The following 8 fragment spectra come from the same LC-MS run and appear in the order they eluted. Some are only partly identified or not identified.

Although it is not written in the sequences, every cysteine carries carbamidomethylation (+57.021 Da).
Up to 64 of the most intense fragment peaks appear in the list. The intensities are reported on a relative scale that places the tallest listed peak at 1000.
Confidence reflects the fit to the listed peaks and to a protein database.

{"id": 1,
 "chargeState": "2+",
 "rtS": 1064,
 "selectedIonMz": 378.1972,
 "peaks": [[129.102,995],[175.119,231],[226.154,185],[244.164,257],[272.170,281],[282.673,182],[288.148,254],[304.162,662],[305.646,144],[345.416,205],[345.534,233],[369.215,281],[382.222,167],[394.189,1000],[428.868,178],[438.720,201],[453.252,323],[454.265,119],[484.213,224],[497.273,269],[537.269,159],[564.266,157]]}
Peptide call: not identified

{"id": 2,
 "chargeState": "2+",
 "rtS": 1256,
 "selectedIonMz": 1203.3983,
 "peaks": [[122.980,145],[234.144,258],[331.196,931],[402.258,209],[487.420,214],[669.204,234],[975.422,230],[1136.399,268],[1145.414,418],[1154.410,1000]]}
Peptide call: ESEHDSDESSDDDSDS[Phospho]EEPSK
Match probability: 15%
Other possibilities: ESEHDSDESSDDDS[Phospho]DSEEPSK (prob. 15%); ESEHDSDESS[Phospho]DDDSDSEEPSK (prob. 10%); ES[Phospho]EHDSDESSDDDSDSEEPSK (prob. 10%)
The fragments leave the site open.
What each peak is under the best match:
m/z 234.14: y2
m/z 331.20: y3
m/z 1154.41: precursor-H3PO4 2+

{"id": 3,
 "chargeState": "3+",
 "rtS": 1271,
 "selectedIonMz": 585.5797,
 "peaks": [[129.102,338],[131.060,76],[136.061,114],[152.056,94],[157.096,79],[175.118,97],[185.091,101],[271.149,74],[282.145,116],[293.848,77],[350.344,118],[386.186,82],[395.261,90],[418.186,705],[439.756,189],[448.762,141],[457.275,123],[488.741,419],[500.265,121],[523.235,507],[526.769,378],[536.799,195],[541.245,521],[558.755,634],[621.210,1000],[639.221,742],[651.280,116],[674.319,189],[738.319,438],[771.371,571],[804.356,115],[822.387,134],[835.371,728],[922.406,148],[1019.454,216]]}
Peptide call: RNS[Phospho]NSPPSPSSM[Oxidation]NQR
Match probability: 90%
Other possibilities: RNSNS[Phospho]PPSPSSM[Oxidation]NQR (prob. 10%)
The fragments leave the site open.
Monoisotopic mass: 1753.7203 Da
Backbone bonds with an ion: 8 of 14
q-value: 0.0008
Protein's organism: Homo sapiens
What each peak is under the best match:
m/z 175.12: y1
m/z 651.28: y5
m/z 738.32: y6
m/z 835.37: y7
m/z 418.19: y7 2+
m/z 922.41: y8
m/z 1019.45: y9
m/z 558.76: y10 2+
m/z 271.15: b2
m/z 639.22: b5
m/z 674.32: y6-CH4SO
m/z 771.37: y7-CH4SO
m/z 386.19: y7-CH4SO 2+
m/z 541.25: b5-H3PO4
m/z 621.21: b5-H2O
m/z 822.39: b8-H3PO4
m/z 157.10: internal SP-CO
m/z 185.09: internal SP
m/z 282.15: internal SPP

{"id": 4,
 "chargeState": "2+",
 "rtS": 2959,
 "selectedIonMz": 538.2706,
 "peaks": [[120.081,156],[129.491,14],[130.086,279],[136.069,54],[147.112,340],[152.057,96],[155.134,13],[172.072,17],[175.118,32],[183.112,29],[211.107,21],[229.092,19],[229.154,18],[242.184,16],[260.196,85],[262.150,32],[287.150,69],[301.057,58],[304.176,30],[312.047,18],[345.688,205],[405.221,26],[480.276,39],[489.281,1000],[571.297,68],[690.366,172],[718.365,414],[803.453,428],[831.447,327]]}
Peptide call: FRTPS[Phospho]FLK
Match probability: 80%
Other possibilities: FRT[Phospho]PSFLK (prob. 10%)
The fragments leave the site open.
What each peak is under the best match:
m/z 147.11: y1
m/z 260.20: y2
m/z 304.18: b2
m/z 405.22: b3
m/z 130.09: y1-NH3
m/z 242.18: y2-H2O
m/z 287.15: b2-NH3
m/z 571.30: b5-H3PO4
m/z 718.37: b6-H3PO4
m/z 831.45: b7-H3PO4
m/z 489.28: precursor-H3PO4 2+
m/z 120.08: immonium F

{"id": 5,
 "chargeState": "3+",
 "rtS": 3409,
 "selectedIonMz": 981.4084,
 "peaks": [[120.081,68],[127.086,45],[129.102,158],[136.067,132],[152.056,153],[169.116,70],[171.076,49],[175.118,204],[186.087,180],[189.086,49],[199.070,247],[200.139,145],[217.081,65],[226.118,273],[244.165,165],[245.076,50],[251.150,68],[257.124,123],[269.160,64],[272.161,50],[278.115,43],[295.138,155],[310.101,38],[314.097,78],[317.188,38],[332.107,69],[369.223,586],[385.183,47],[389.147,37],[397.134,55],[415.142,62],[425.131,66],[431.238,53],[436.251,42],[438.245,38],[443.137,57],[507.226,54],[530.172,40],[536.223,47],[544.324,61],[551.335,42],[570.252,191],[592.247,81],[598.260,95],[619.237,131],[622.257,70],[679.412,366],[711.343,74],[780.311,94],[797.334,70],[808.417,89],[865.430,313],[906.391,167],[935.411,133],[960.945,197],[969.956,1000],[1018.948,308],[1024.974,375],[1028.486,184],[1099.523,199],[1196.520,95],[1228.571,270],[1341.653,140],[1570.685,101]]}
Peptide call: none found

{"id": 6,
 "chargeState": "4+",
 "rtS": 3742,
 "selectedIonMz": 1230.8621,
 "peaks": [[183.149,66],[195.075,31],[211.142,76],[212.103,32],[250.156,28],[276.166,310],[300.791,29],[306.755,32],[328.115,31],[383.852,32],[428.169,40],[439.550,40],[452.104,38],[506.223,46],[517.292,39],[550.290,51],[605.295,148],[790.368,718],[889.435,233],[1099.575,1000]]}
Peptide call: no peptide assigned

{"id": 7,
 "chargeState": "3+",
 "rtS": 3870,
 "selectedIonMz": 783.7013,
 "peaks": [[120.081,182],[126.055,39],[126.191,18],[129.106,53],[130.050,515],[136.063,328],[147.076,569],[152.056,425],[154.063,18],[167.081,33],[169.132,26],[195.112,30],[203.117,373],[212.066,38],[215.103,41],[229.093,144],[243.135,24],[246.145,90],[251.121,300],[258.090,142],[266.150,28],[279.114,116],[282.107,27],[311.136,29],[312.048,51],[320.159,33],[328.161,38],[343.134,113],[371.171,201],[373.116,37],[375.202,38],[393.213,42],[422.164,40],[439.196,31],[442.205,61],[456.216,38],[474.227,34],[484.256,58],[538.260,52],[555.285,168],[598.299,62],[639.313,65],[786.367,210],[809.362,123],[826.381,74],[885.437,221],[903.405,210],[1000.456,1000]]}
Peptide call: no reliable match

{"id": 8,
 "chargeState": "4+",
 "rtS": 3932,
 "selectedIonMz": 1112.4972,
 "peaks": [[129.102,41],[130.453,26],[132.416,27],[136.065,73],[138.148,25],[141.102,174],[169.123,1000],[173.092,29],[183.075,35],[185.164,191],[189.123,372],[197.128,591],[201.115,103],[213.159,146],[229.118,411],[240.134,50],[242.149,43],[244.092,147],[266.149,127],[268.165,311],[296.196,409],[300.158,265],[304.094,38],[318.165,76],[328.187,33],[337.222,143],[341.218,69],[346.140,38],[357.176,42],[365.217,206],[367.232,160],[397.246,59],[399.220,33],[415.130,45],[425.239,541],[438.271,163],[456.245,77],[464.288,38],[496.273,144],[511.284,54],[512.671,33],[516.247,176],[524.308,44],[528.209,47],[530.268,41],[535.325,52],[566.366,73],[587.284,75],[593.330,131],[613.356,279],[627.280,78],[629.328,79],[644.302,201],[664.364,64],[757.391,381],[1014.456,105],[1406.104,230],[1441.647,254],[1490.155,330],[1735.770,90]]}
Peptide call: unassigned

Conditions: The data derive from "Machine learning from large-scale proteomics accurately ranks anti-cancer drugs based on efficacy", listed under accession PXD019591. Organism(s): Homo sapiens. Sample details: material: cancer cell line. Peptides were produced with trypsin as the protease. Measured on Q Exactive Plus.